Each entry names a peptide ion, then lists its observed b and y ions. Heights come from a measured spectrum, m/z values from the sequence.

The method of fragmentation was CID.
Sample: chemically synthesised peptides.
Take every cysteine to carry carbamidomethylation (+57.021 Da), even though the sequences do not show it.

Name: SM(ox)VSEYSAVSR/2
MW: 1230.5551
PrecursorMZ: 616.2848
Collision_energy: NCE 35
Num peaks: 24
175.119 12 y1
235.075 298 b2
260.148 9 y5(2+)
262.151 214 y2
334.143 316 b3
361.219 117 y3
406.201 25 y7(2+)
421.175 93 b4
432.257 134 y4
449.717 5 y8(2+)
499.251 33 y9(2+)
519.289 305 y5
550.218 145 b5
572.769 47 y10(2+)
682.352 484 y6
713.281 89 b6
800.313 55 b7
811.394 267 y7
871.350 77 b8
898.427 999 y8
970.419 195 b9
997.495 858 y9
1057.451 40 b10
1144.530 4 y10

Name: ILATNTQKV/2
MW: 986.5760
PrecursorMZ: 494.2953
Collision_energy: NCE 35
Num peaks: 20
227.175 353 b2
238.147 1 y4(2+)
246.181 52 y2
295.169 1 y5(2+)
298.213 74 b3
345.693 1 y6(2+)
374.240 13 y3
381.211 36 y7(2+)
399.260 26 b4
435.756 102 b8(2+)
437.753 37 y8(2+)
475.287 36 y4
513.303 23 b5
589.330 60 y5
614.351 12 b6
690.378 180 y6
742.409 68 b7
761.415 999 y7
870.504 32 b8
874.499 64 y8

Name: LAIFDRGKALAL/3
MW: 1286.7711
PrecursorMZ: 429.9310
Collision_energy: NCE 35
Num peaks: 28
132.102 2 y1
185.128 75 b2
203.139 5 y2
258.181 1 y5(2+)
298.213 19 b3
316.223 15 y3
364.742 19 y7(2+)
387.219 2 b7(2+)
387.260 2 y4
422.256 32 y8(2+)
445.281 2 b4
451.266 3 b8(2+)
486.785 11 b9(2+)
495.790 106 y9(2+)
515.355 2 y5
543.327 5 b10(2+)
552.332 999 y10(2+)
560.308 3 b5
572.377 1 y6
578.846 5 b11(2+)
587.851 153 y11(2+)
716.409 1 b6
728.478 2 y7
773.430 1 b7
843.505 1 y8
901.525 1 b8
972.562 1 b9
990.573 1 y9

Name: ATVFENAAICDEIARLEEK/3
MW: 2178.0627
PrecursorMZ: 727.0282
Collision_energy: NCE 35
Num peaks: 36
272.160 8 b3
276.155 9 y2
373.214 5 y6(2+)
405.198 1 y3
419.229 15 b4
429.756 3 y7(2+)
494.277 14 y8(2+)
518.282 3 y4
548.271 11 b5
551.791 4 y9(2+)
631.806 50 y10(2+)
662.314 7 b6
674.383 2 y5
688.348 67 y11(2+)
723.867 1 y12(2+)
733.352 2 b7
745.420 4 y6
759.385 87 y13(2+)
804.389 4 b8
816.406 241 y14(2+)
858.504 3 y7
880.928 435 y15(2+)
917.473 3 b9
952.465 4 b17(2+)
954.462 999 y16(2+)
987.547 10 y8
1003.996 413 y17(2+)
1016.986 4 b18(2+)
1054.520 5 y18(2+)
1077.503 1 b10
1102.574 2 y9
1192.530 1 b11
1262.604 2 y10
1434.657 1 b13
1446.726 1 y12
1505.694 1 b14

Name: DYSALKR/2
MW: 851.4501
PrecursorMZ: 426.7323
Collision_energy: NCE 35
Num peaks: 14
175.119 77 y1
244.171 24 y4(2+)
279.098 188 b2
287.687 309 y5(2+)
303.214 87 y2
366.130 55 b3
369.219 999 y6(2+)
416.298 150 y3
437.167 16 b4
487.335 273 y4
550.251 24 b5
574.367 800 y5
678.346 4 b6
737.430 4 y6

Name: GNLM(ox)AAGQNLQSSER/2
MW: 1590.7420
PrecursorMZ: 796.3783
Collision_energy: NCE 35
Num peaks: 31
285.156 37 b3
304.162 32 y2
391.194 125 y3
417.209 2 y7(2+)
432.191 73 b4
478.226 556 y4
481.239 1 y8(2+)
503.228 111 b5
545.268 3 y10(2+)
574.265 240 b6
580.786 1 y11(2+)
606.284 370 y5
631.287 55 b7
654.304 251 y12(2+)
710.846 350 y13(2+)
719.368 192 y6
759.345 119 b8
767.868 10 y14(2+)
833.411 398 y7
873.388 64 b9
961.470 199 y8
986.472 155 b10
1018.491 999 y9
1089.528 495 y10
1114.531 246 b11
1160.565 368 y11
1201.563 75 b12
1288.595 22 b13
1307.601 50 y12
1417.638 58 b14
1420.685 3 y13

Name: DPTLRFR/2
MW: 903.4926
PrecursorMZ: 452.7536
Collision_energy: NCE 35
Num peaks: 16
175.119 3 y1
213.087 1 b2
292.164 1 b5(2+)
296.190 2 y4(2+)
314.135 1 b3
322.187 3 y2
346.714 14 y5(2+)
365.698 1 b6(2+)
395.240 999 y6(2+)
427.219 1 b4
478.288 1 y3
583.320 2 b5
591.373 1 y4
692.420 1 y5
730.388 3 b6
789.473 1 y6